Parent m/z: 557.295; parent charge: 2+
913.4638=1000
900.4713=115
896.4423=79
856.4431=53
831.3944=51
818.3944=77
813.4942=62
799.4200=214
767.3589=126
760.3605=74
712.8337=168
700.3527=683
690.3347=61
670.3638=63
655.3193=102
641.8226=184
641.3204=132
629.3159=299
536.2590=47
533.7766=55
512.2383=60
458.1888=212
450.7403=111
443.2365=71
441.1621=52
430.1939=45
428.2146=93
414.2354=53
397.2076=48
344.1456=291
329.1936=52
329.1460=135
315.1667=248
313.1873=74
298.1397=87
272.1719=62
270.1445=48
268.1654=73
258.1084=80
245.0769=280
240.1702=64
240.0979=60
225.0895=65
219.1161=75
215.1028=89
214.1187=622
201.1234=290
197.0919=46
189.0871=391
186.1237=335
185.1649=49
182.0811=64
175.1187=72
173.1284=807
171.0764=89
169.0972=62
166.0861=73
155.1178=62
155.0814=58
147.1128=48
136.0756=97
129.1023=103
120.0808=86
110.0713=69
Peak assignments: 175.1187 (y(1)); 272.1719 (y(2)); 329.1936 (y(3)); 443.2365 (y(4)); 629.3159 (y(5)); 700.3527 (y(6)); 799.4200 (y(7)); 913.4638 (y(8)); 201.1234 (b(2)); 315.1667 (b(3)); 414.2354 (b(4)); 896.4423 (y(8)-NH3); 298.1397 (b(3)-NH3); 397.2076 (b(4)-NH3); 173.1284 (a(2)); 155.0814 (int(GP)); 186.1237 (int(VN-CO)); 214.1187 (int(VN)); 313.1873 (int(VNV))
Likeliest peptide: TVNVAWNGPR
Confidence: confident, 99%
PTMs: none
Elemental formula: C49H76N16O14
Calculated mass: 1112.5727 Da
Precursor neutral mass: 1112.575 Da

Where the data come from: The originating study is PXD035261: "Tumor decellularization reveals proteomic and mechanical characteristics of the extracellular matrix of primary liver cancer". Sample source (organism): Homo sapiens. Proteins were digested with trypsin. The fragmentation method was HCD, and the measurements were made on Orbitrap Fusion Lumos.